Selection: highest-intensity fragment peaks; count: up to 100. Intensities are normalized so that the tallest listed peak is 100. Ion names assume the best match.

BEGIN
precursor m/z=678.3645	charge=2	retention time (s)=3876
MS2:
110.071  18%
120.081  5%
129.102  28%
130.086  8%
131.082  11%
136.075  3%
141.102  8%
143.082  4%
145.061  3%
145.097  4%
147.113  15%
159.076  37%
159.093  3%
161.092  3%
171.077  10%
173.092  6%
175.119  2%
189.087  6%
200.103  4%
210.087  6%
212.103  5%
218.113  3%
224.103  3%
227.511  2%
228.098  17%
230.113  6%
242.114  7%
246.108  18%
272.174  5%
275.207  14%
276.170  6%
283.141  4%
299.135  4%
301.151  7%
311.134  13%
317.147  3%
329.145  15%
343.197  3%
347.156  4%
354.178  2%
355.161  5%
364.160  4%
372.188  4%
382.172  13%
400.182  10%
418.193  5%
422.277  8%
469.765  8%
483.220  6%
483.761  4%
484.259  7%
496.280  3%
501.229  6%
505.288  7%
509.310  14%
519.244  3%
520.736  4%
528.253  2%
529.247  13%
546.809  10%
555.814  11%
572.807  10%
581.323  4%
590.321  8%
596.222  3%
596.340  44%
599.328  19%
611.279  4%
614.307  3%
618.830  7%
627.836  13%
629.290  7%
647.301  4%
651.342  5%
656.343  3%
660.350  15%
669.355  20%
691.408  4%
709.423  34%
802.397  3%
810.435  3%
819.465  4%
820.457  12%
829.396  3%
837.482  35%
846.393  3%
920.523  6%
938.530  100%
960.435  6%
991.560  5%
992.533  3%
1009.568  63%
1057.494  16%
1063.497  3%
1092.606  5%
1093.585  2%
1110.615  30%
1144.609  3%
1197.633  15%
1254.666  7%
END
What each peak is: 147.113 y1 | 275.207 y2 | 422.277 y3 | 509.310 y4 | 596.340 y5 | 709.423 y6 | 837.482 y7 | 938.530 y8 | 469.765 y8++ | 1009.568 y9 | 505.288 y9++ | 1110.615 y10 | 555.814 y10++ | 599.328 y11++ | 1254.666 y12 | 627.836 y12++ | 159.076 b2 | 246.108 b3 | 347.156 b4 | 418.193 b5 | 519.244 b6 | 647.301 b7 | 129.102 y1-H2O | 130.086 y1-NH3 | 691.408 y6-H2O | 819.465 y7-H2O | 820.457 y7-NH3 | 920.523 y8-H2O | 991.560 y9-H2O | 992.533 y9-NH3 | 496.280 y9-H2O++ | 1092.606 y10-H2O | 1093.585 y10-NH3 | 546.809 y10-H2O++ | 590.321 y11-H2O++ | 618.830 y12-H2O++ | 228.098 b3-H2O | 329.145 b4-H2O | 400.182 b5-H2O | 501.229 b6-H2O | 629.290 b7-H2O | 1063.497 b11-H2O | 131.082 a2 | 218.113 a3 | 669.355 precursor-H2O++ | 145.061 GS internal | 145.097 TA-CO internal | 161.092 ST-CO internal | 171.077 ST-H2O internal | 173.092 TA internal | 189.087 ST internal | 212.103 TQ-H2O internal | 230.113 TQ internal | 276.170 FK internal | 283.141 ATQ-H2O internal | 301.151 ATQ internal | 317.147 GSTA internal | 343.197 TQL internal | 120.081 immonium F
Sequence: TGSTATQLSSFKK
Certainty: 0.99
Mods: none; Monoisotopic mass: 1354.7092 Da; Precursor mass error: +3.8 ppm; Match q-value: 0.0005; Observed mass: 1354.714 Da; Residues whose order the peaks leave open: none

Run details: Material from Saccharomyces cerevisiae was analysed. Sample details: material: mitochondria. Digestion of the proteins employed trypsin. Mass spectrometer used: Orbitrap Exploris 480.